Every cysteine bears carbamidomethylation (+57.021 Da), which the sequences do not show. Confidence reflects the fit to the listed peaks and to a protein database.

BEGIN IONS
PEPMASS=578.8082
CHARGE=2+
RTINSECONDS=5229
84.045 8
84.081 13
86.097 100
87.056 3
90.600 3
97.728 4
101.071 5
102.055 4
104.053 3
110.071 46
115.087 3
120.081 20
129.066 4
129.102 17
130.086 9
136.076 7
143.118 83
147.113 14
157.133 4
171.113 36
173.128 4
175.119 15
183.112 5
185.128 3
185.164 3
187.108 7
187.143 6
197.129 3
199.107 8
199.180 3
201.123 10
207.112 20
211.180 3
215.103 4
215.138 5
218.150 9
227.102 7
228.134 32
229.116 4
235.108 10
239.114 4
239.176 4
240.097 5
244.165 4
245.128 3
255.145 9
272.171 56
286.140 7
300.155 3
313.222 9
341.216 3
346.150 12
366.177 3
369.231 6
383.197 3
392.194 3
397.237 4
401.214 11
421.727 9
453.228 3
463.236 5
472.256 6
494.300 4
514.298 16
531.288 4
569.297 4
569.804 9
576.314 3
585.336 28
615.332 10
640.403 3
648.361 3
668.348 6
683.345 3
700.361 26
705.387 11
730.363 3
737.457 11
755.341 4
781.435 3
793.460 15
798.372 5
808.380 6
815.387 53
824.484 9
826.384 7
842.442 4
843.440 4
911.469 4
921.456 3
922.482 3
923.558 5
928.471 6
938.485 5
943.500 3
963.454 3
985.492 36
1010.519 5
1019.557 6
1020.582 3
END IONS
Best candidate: HPEPFFALAK [0.75]; else something unlisted [0.25]
Observed mass: 1155.602 Da
Ion assignments: immonium L/I = 86.097, immonium H = 110.071, immonium F = 120.081, y1-H2O+ = 129.102, y7+ = 793.460, y1+ = 147.113, immonium K-NH3 = 84.081, b3-H2O+ = 346.150, y2-NH3+ = 201.123, precursor-H2O++ = 569.804, y3-H2O+ = 313.222, y1-NH3+ = 130.086, y2+ = 218.150, immonium E-H2O = 84.045, b7+ = 826.384, b7-H2O+ = 808.380, y9+ = 1019.557, PFFA internal = 463.236, b9+ = 1010.519, immonium E = 102.055, y7++ = 397.237, b6+ = 755.341, b8-H2O+ = 921.456, PFFAL internal = 576.314, PFF internal = 392.194

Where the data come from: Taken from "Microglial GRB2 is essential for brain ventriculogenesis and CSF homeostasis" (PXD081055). The sample was obtained from Mus musculus. Recorded for this sample: material: whole brain; genotype: wild type (Grb2 fl/fl control). For digestion, trypsin was used. MS instrument: Q Exactive Plus | fragmentation: HCD.